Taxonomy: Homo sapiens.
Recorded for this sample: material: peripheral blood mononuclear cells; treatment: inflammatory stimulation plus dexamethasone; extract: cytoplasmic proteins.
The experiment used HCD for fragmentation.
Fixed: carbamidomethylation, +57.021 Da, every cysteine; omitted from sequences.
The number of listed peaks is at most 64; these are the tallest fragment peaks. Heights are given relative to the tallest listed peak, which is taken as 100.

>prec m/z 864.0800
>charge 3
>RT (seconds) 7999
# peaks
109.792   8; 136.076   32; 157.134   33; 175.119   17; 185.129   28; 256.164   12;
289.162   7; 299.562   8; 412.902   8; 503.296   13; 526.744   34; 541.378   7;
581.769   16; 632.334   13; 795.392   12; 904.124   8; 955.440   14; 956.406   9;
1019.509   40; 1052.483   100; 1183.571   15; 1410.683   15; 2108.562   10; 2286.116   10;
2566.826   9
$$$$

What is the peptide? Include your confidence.
ALALYRTDDYLDQPCYETINR
Probability correct: 0.99

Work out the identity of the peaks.
136.08 imm(Y)
157.13 a2
175.12 y1
185.13 b2
256.16 b3
289.16 y2
503.30 y4
526.74 y8 2+
581.77 y9-H2O 2+
632.33 y5
795.39 y6
955.44 y7
1019.51 b9
1052.48 y8
1410.68 b12

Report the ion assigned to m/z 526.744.
m/z 526.744 is y8 2+: the last 8 residues (PCYETINR), charge 2+.

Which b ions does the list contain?
b2, b3, b9 and b12.

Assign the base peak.
m/z 1052.483 is labelled y8, which refers to the last 8 residues (PCYETINR), charge 1+.